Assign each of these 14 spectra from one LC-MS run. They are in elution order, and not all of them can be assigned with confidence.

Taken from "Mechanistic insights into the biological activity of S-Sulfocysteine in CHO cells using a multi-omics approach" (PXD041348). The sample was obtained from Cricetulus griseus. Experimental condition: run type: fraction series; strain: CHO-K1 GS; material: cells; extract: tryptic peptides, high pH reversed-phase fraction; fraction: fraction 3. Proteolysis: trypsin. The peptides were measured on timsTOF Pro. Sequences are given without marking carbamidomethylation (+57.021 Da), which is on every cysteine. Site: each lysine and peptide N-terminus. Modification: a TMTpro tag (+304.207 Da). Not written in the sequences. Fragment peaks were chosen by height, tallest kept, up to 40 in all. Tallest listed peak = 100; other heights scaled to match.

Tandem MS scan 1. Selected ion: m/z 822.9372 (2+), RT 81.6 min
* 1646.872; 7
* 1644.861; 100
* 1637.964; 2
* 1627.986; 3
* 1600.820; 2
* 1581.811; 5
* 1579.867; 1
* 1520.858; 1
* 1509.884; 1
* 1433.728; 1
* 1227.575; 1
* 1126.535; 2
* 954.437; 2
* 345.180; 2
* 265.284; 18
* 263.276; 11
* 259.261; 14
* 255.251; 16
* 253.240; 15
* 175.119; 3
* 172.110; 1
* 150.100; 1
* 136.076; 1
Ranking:
* LTTAGAVTQCYR: 0.90
Interpreted peaks:
* 1646.872; 7 "none"
* 1644.861; 100 "prec"
* 1637.964; 2 "none"
* 1627.986; 3 "none"
* 1600.820; 2 "none"
* 1581.811; 5 "none"
* 1579.867; 1 "none"
* 1520.858; 1 "none"
* 1509.884; 1 "none"
* 1433.728; 1 "none"
* 1227.575; 1 "y11"
* 1126.535; 2 "y10"
* 954.437; 2 "y8"
* 345.180; 2 "none"
* 265.284; 18 "none"
* 263.276; 11 "none"
* 259.261; 14 "none"
* 255.251; 16 "none"
* 253.240; 15 "none"
* 175.119; 3 "y1"
* 172.110; 1 "none"
* 150.100; 1 "none"
* 136.076; 1 "Imm-Y"

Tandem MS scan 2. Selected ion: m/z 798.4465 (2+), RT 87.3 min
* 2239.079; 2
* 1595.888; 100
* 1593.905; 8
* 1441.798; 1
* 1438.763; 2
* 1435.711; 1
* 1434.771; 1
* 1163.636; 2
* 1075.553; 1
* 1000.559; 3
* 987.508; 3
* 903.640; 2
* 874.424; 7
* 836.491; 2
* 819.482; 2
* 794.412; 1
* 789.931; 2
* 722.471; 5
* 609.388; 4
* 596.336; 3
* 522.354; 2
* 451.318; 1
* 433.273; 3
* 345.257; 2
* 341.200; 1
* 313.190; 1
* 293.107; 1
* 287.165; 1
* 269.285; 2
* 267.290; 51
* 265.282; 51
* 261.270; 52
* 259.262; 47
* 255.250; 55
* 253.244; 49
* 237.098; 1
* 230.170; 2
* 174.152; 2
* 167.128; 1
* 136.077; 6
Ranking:
* QYYDISAK: 0.90
Interpreted peaks:
* 2239.079; 2 "none"
* 1595.888; 100 "prec"
* 1593.905; 8 "none"
* 1441.798; 1 "none"
* 1438.763; 2 "none"
* 1435.711; 1 "none"
* 1434.771; 1 "none"
* 1163.636; 2 "none"
* 1075.553; 1 "none"
* 1000.559; 3 "y6"
* 987.508; 3 "b5"
* 903.640; 2 "none"
* 874.424; 7 "b4"
* 836.491; 2 "none"
* 819.482; 2 "y5-H2O"
* 794.412; 1 "none"
* 789.931; 2 "prec-NH3²⁺"
* 722.471; 5 "y4"
* 609.388; 4 "y3"
* 596.336; 3 "b2"
* 522.354; 2 "y2"
* 451.318; 1 "y1"
* 433.273; 3 "b1"
* 345.257; 2 "none"
* 341.200; 1 "none"
* 313.190; 1 "none"
* 293.107; 1 "none"
* 287.165; 1 "none"
* 269.285; 2 "none"
* 267.290; 51 "none"
* 265.282; 51 "none"
* 261.270; 52 "none"
* 259.262; 47 "none"
* 255.250; 55 "none"
* 253.244; 49 "none"
* 237.098; 1 "none"
* 230.170; 2 "none"
* 174.152; 2 "none"
* 167.128; 1 "none"
* 136.077; 6 "Imm-Y"

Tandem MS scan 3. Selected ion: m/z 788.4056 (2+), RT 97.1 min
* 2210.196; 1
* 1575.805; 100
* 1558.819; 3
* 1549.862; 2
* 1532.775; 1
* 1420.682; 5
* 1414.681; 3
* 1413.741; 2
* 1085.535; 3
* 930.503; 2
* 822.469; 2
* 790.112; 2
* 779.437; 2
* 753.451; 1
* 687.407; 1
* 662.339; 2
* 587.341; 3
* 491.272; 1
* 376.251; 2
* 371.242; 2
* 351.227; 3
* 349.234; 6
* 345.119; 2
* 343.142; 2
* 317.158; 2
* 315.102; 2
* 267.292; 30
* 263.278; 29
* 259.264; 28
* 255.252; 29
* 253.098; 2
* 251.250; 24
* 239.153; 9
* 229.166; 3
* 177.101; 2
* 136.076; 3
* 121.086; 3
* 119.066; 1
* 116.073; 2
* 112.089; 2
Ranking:
* ADGNVFTTGFSR: 0.45
Interpreted peaks:
* 2210.196; 1 "none"
* 1575.805; 100 "prec"
* 1558.819; 3 "none"
* 1549.862; 2 "none"
* 1532.775; 1 "none"
* 1420.682; 5 "none"
* 1414.681; 3 "none"
* 1413.741; 2 "none"
* 1085.535; 3 "y10"
* 930.503; 2 "none"
* 822.469; 2 "none"
* 790.112; 2 "none"
* 779.437; 2 "none"
* 753.451; 1 "none"
* 687.407; 1 "none"
* 662.339; 2 "b4"
* 587.341; 3 "none"
* 491.272; 1 "b2"
* 376.251; 2 "b1"
* 371.242; 2 "none"
* 351.227; 3 "none"
* 349.234; 6 "none"
* 345.119; 2 "none"
* 343.142; 2 "none"
* 317.158; 2 "none"
* 315.102; 2 "none"
* 267.292; 30 "none"
* 263.278; 29 "none"
* 259.264; 28 "none"
* 255.252; 29 "none"
* 253.098; 2 "none"
* 251.250; 24 "none"
* 239.153; 9 "none"
* 229.166; 3 "none"
* 177.101; 2 "none"
* 136.076; 3 "none"
* 121.086; 3 "none"
* 119.066; 1 "none"
* 116.073; 2 "none"
* 112.089; 2 "none"

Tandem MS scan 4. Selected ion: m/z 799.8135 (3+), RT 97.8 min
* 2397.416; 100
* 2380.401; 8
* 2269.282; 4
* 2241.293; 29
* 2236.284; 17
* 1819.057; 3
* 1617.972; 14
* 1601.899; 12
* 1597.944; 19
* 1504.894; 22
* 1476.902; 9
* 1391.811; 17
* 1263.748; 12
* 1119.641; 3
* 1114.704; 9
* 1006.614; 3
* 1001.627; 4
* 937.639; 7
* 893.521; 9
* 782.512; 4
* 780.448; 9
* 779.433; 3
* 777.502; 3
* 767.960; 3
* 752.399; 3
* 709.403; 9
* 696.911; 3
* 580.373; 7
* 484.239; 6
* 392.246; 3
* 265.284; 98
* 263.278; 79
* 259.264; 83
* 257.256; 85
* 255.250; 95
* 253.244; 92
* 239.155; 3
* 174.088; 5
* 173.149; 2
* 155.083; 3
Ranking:
* SLKPNDQILAEEK: 0.90
Interpreted peaks:
* 2397.416; 100 "prec"
* 2380.401; 8 "none"
* 2269.282; 4 "none"
* 2241.293; 29 "none"
* 2236.284; 17 "none"
* 1819.057; 3 "none"
* 1617.972; 14 "b9"
* 1601.899; 12 "none"
* 1597.944; 19 "none"
* 1504.894; 22 "b8"
* 1476.902; 9 "a8"
* 1391.811; 17 "b7"
* 1263.748; 12 "b6"
* 1119.641; 3 "none"
* 1114.704; 9 "none"
* 1006.614; 3 "y6"
* 1001.627; 4 "none"
* 937.639; 7 "b3"
* 893.521; 9 "y5"
* 782.512; 4 "none"
* 780.448; 9 "y4"
* 779.433; 3 "none"
* 777.502; 3 "none"
* 767.960; 3 "none"
* 752.399; 3 "none"
* 709.403; 9 "y3"
* 696.911; 3 "none"
* 580.373; 7 "y2"
* 484.239; 6 "none"
* 392.246; 3 "b1"
* 265.284; 98 "none"
* 263.278; 79 "none"
* 259.264; 83 "none"
* 257.256; 85 "none"
* 255.250; 95 "none"
* 253.244; 92 "none"
* 239.155; 3 "none"
* 174.088; 5 "none"
* 173.149; 2 "none"
* 155.083; 3 "none"

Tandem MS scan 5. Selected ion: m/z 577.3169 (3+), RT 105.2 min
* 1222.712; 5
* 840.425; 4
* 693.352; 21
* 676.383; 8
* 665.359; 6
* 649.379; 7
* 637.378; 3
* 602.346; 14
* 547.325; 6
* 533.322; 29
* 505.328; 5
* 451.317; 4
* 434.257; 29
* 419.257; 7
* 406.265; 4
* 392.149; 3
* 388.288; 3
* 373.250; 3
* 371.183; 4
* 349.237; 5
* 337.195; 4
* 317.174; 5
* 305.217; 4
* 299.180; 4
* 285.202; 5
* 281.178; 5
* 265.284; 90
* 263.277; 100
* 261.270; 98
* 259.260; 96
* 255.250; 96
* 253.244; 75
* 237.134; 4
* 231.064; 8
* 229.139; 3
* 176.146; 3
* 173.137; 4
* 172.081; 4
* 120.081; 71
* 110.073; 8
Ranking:
* EVCFT(-h2o)IENK: 0.35
* EVCFTIE(-h2o)NK: 0.20
Positional isomers that this scan does not fully resolve.
Interpreted peaks, assuming the first:
* 1222.712; 5 "none"
* 840.425; 4 "b4"
* 693.352; 21 "b3"
* 676.383; 8 "none"
* 665.359; 6 "a3"
* 649.379; 7 "none"
* 637.378; 3 "none"
* 602.346; 14 "none"
* 547.325; 6 "none"
* 533.322; 29 "b2"
* 505.328; 5 "a2"
* 451.317; 4 "y1"
* 434.257; 29 "b1"
* 419.257; 7 "none"
* 406.265; 4 "none"
* 392.149; 3 "none"
* 388.288; 3 "none"
* 373.250; 3 "none"
* 371.183; 4 "none"
* 349.237; 5 "none"
* 337.195; 4 "none"
* 317.174; 5 "none"
* 305.217; 4 "none"
* 299.180; 4 "none"
* 285.202; 5 "none"
* 281.178; 5 "none"
* 265.284; 90 "none"
* 263.277; 100 "none"
* 261.270; 98 "none"
* 259.260; 96 "none"
* 255.250; 96 "none"
* 253.244; 75 "none"
* 237.134; 4 "none"
* 231.064; 8 "none"
* 229.139; 3 "none"
* 176.146; 3 "none"
* 173.137; 4 "none"
* 172.081; 4 "none"
* 120.081; 71 "Imm-F"
* 110.073; 8 "none"

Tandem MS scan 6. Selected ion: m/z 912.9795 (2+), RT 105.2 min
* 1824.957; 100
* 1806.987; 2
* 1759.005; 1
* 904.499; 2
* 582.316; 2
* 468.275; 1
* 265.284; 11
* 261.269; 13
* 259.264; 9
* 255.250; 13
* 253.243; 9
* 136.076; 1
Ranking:
* YNPAENAVLLCTR: 0.60
Interpreted peaks:
* 1824.957; 100 "prec"
* 1806.987; 2 "none"
* 1759.005; 1 "none"
* 904.499; 2 "none"
* 582.316; 2 "b2"
* 468.275; 1 "b1"
* 265.284; 11 "none"
* 261.269; 13 "none"
* 259.264; 9 "none"
* 255.250; 13 "none"
* 253.243; 9 "none"
* 136.076; 1 "Imm-Y"

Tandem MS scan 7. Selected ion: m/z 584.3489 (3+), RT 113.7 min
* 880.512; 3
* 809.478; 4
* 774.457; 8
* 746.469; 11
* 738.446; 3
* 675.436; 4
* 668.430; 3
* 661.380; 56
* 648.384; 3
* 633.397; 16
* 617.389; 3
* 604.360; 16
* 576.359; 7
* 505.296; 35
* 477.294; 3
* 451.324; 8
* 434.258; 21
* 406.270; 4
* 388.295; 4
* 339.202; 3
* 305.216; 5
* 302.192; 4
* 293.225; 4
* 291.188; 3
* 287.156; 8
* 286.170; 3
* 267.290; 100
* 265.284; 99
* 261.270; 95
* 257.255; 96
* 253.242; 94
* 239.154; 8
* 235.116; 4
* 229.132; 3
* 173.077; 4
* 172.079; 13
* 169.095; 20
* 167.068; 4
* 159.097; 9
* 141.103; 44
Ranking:
* EAVGIPAAAS(-h2o)FK: 0.85
Interpreted peaks:
* 880.512; 3 "y6"
* 809.478; 4 "y5"
* 774.457; 8 "b5"
* 746.469; 11 "a5"
* 738.446; 3 "y4"
* 675.436; 4 "none"
* 668.430; 3 "none"
* 661.380; 56 "b4"
* 648.384; 3 "none"
* 633.397; 16 "none"
* 617.389; 3 "none"
* 604.360; 16 "b3"
* 576.359; 7 "a3"
* 505.296; 35 "b2"
* 477.294; 3 "a2"
* 451.324; 8 "y1"
* 434.258; 21 "b1"
* 406.270; 4 "a1"
* 388.295; 4 "none"
* 339.202; 3 "internal GIPA"
* 305.216; 5 "none"
* 302.192; 4 "none"
* 293.225; 4 "none"
* 291.188; 3 "y2-NH3²⁺"
* 287.156; 8 "none"
* 286.170; 3 "none"
* 267.290; 100 "none"
* 265.284; 99 "none"
* 261.270; 95 "none"
* 257.255; 96 "none"
* 253.242; 94 "none"
* 239.154; 8 "none"
* 235.116; 4 "none"
* 229.132; 3 "none"
* 173.077; 4 "none"
* 172.079; 13 "none"
* 169.095; 20 "none"
* 167.068; 4 "none"
* 159.097; 9 "none"
* 141.103; 44 "none"

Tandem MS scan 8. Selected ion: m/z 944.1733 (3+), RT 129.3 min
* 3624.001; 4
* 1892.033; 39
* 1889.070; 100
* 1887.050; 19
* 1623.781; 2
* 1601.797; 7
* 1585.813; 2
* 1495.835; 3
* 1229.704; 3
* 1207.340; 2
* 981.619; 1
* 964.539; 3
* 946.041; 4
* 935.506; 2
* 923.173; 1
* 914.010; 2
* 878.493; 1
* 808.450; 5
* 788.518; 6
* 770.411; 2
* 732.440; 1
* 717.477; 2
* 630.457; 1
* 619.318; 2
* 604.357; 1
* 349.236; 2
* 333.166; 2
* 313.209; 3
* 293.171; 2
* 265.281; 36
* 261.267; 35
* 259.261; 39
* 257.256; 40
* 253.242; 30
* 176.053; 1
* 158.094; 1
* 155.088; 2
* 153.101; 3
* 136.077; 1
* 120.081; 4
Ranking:
* VIISSPSADAPMFVM(ox)GVNQDK: 0.40
* VIISSPSADAPM(ox)FVMGVNQDK: 0.15
Positional isomers that this scan does not fully resolve.
Interpreted peaks, assuming the first:
* 3624.001; 4 "none"
* 1892.033; 39 "none"
* 1889.070; 100 "none"
* 1887.050; 19 "none"
* 1623.781; 2 "none"
* 1601.797; 7 "none"
* 1585.813; 2 "y11"
* 1495.835; 3 "none"
* 1229.704; 3 "none"
* 1207.340; 2 "none"
* 981.619; 1 "none"
* 964.539; 3 "y6"
* 946.041; 4 "none"
* 935.506; 2 "none"
* 923.173; 1 "none"
* 914.010; 2 "none"
* 878.493; 1 "none"
* 808.450; 5 "y4"
* 788.518; 6 "none"
* 770.411; 2 "none"
* 732.440; 1 "none"
* 717.477; 2 "b4"
* 630.457; 1 "b3"
* 619.318; 2 "none"
* 604.357; 1 "none"
* 349.236; 2 "none"
* 333.166; 2 "none"
* 313.209; 3 "none"
* 293.171; 2 "none"
* 265.281; 36 "none"
* 261.267; 35 "none"
* 259.261; 39 "none"
* 257.256; 40 "none"
* 253.242; 30 "none"
* 176.053; 1 "none"
* 158.094; 1 "none"
* 155.088; 2 "none"
* 153.101; 3 "none"
* 136.077; 1 "none"
* 120.081; 4 "Imm-F"

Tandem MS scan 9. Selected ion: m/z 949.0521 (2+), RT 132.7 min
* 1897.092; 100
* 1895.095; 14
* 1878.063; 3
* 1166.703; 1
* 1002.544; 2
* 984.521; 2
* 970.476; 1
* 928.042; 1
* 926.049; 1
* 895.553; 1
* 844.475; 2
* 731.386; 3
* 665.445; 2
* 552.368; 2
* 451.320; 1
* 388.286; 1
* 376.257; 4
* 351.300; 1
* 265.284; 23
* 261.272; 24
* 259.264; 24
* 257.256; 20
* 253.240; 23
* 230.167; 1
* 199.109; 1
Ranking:
* APEEISAMVLTK: 0.90
Interpreted peaks:
* 1897.092; 100 "prec"
* 1895.095; 14 "none"
* 1878.063; 3 "none"
* 1166.703; 1 "y8"
* 1002.544; 2 "b7"
* 984.521; 2 "b7-H2O"
* 970.476; 1 "none"
* 928.042; 1 "none"
* 926.049; 1 "none"
* 895.553; 1 "y5"
* 844.475; 2 "b5"
* 731.386; 3 "b4"
* 665.445; 2 "y3"
* 552.368; 2 "y2"
* 451.320; 1 "y1"
* 388.286; 1 "none"
* 376.257; 4 "b1"
* 351.300; 1 "none"
* 265.284; 23 "none"
* 261.272; 24 "none"
* 259.264; 24 "none"
* 257.256; 20 "none"
* 253.240; 23 "none"
* 230.167; 1 "none"
* 199.109; 1 "none"

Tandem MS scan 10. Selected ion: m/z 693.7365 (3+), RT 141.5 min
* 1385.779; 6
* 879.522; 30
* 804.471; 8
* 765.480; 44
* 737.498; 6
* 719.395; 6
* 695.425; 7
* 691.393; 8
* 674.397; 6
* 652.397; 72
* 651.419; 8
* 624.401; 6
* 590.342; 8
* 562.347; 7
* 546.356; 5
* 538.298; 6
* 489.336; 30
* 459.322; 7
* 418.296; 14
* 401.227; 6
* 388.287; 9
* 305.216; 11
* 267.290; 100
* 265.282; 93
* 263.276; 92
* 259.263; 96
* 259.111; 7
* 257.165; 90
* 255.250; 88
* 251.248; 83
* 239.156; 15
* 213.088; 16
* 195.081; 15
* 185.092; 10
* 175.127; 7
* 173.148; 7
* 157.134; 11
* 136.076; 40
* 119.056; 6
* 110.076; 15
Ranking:
* LAYINPDLALEE(-h2o)K: 0.55
* LAYINPDLALE(-h2o)EK: 0.30
Positional isomers that this scan does not fully resolve.
Interpreted peaks, assuming the first:
* 1385.779; 6 "none"
* 879.522; 30 "b5"
* 804.471; 8 "y4"
* 765.480; 44 "b4"
* 737.498; 6 "none"
* 719.395; 6 "none"
* 695.425; 7 "none"
* 691.393; 8 "y3"
* 674.397; 6 "none"
* 652.397; 72 "b3"
* 651.419; 8 "none"
* 624.401; 6 "a3"
* 590.342; 8 "none"
* 562.347; 7 "y2"
* 546.356; 5 "none"
* 538.298; 6 "none"
* 489.336; 30 "b2"
* 459.322; 7 "none"
* 418.296; 14 "b1"
* 401.227; 6 "none"
* 388.287; 9 "none"
* 305.216; 11 "none"
* 267.290; 100 "none"
* 265.282; 93 "none"
* 263.276; 92 "none"
* 259.263; 96 "none"
* 259.111; 7 "none"
* 257.165; 90 "none"
* 255.250; 88 "none"
* 251.248; 83 "none"
* 239.156; 15 "none"
* 213.088; 16 "none"
* 195.081; 15 "none"
* 185.092; 10 "none"
* 175.127; 7 "none"
* 173.148; 7 "none"
* 157.134; 11 "none"
* 136.076; 40 "Imm-Y"
* 119.056; 6 "none"
* 110.076; 15 "none"

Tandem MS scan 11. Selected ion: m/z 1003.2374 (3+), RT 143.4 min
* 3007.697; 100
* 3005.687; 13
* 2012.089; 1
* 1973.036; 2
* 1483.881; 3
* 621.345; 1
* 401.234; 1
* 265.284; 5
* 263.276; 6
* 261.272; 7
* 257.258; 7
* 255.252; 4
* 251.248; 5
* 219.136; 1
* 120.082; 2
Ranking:
* TAIGSFN(deam)GALSTVPVHDLGTTVIK: 0.45
Interpreted peaks:
* 3007.697; 100 "prec"
* 3005.687; 13 "none"
* 2012.089; 1 "none"
* 1973.036; 2 "b17"
* 1483.881; 3 "y11"
* 621.345; 1 "none"
* 401.234; 1 "none"
* 265.284; 5 "none"
* 263.276; 6 "none"
* 261.272; 7 "none"
* 257.258; 7 "none"
* 255.252; 4 "none"
* 251.248; 5 "none"
* 219.136; 1 "none"
* 120.082; 2 "Imm-F"

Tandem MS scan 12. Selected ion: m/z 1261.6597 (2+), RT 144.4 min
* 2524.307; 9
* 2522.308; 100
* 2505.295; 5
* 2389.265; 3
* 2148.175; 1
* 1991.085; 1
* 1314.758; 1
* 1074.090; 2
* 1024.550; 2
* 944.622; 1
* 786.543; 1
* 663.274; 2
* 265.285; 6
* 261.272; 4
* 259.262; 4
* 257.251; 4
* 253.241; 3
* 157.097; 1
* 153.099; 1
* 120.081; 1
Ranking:
* RVIISAPSADAPMFVMGVNQD: 0.90
Interpreted peaks:
* 2524.307; 9 "none"
* 2522.308; 100 "prec"
* 2505.295; 5 "none"
* 2389.265; 3 "b20"
* 2148.175; 1 "none"
* 1991.085; 1 "b16"
* 1314.758; 1 "b10"
* 1074.090; 2 "b18²⁺"
* 1024.550; 2 "b17²⁺"
* 944.622; 1 "b6"
* 786.543; 1 "b4"
* 663.274; 2 "y6"
* 265.285; 6 "none"
* 261.272; 4 "none"
* 259.262; 4 "none"
* 257.251; 4 "none"
* 253.241; 3 "none"
* 157.097; 1 "none"
* 153.099; 1 "none"
* 120.081; 1 "Imm-F"

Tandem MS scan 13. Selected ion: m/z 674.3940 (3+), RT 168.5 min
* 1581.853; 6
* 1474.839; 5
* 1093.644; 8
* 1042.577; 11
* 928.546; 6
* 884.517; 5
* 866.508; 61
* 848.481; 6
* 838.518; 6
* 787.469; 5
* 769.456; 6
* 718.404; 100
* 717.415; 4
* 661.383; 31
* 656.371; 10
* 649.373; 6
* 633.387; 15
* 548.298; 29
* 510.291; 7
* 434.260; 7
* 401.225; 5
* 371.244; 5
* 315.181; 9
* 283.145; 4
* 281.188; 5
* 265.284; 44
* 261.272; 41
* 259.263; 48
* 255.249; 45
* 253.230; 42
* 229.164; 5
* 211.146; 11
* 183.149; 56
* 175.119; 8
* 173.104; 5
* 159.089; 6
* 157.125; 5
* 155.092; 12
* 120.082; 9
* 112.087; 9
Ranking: unknown

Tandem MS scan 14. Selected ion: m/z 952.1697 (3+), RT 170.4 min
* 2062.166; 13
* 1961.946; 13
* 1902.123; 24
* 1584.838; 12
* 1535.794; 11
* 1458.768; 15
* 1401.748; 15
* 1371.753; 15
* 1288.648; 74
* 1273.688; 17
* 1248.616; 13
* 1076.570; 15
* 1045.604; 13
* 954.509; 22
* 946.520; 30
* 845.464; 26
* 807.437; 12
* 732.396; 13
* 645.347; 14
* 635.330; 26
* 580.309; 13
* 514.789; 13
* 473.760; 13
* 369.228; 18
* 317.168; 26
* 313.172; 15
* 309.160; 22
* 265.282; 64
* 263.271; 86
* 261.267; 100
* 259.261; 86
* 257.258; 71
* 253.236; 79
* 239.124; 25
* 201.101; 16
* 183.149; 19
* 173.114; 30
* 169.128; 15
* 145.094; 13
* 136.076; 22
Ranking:
* SGDAPLTVNELGTAYVSATTGAVATAL: 0.90
Interpreted peaks:
* 2062.166; 13 "none"
* 1961.946; 13 "none"
* 1902.123; 24 "none"
* 1584.838; 12 "none"
* 1535.794; 11 "none"
* 1458.768; 15 "b12"
* 1401.748; 15 "b11"
* 1371.753; 15 "none"
* 1288.648; 74 "b10"
* 1273.688; 17 "none"
* 1248.616; 13 "none"
* 1076.570; 15 "none"
* 1045.604; 13 "b8"
* 954.509; 22 "none"
* 946.520; 30 "b7"
* 845.464; 26 "b6"
* 807.437; 12 "none"
* 732.396; 13 "b5"
* 645.347; 14 "none"
* 635.330; 26 "b4"
* 580.309; 13 "none"
* 514.789; 13 "none"
* 473.760; 13 "none"
* 369.228; 18 "none"
* 317.168; 26 "none"
* 313.172; 15 "none"
* 309.160; 22 "none"
* 265.282; 64 "none"
* 263.271; 86 "none"
* 261.267; 100 "none"
* 259.261; 86 "none"
* 257.258; 71 "none"
* 253.236; 79 "none"
* 239.124; 25 "none"
* 201.101; 16 "none"
* 183.149; 19 "none"
* 173.114; 30 "none"
* 169.128; 15 "none"
* 145.094; 13 "none"
* 136.076; 22 "Imm-Y"